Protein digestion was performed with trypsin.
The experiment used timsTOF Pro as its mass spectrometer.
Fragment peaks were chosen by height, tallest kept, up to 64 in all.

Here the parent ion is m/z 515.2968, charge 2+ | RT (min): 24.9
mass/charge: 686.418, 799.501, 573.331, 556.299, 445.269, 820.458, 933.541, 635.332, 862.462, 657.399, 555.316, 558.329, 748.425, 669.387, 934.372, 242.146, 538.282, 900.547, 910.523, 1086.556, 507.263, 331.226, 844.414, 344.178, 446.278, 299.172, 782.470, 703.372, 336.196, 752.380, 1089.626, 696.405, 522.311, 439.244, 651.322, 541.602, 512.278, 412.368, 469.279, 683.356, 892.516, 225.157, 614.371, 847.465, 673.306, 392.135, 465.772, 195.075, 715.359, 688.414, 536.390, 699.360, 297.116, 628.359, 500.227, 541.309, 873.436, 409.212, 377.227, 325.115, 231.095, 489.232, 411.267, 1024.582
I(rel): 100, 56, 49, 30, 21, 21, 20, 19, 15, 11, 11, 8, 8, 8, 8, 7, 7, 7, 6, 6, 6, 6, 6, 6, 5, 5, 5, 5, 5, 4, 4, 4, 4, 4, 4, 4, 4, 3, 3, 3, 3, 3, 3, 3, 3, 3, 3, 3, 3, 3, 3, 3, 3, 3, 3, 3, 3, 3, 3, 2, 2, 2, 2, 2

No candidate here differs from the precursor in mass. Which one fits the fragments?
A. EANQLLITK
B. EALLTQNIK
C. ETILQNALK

Answer: C (ETILQNALK).

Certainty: firm
What each peak is:
231.10 b2
242.15 LQ internal
331.23 y3
344.18 b3
439.24 b4-18
445.27 y4
556.30 y5-17
573.33 y5
669.39 y6-17
686.42 y6
699.36 b6
752.38 b7-18
782.47 y7-17
799.50 y7
900.55 y8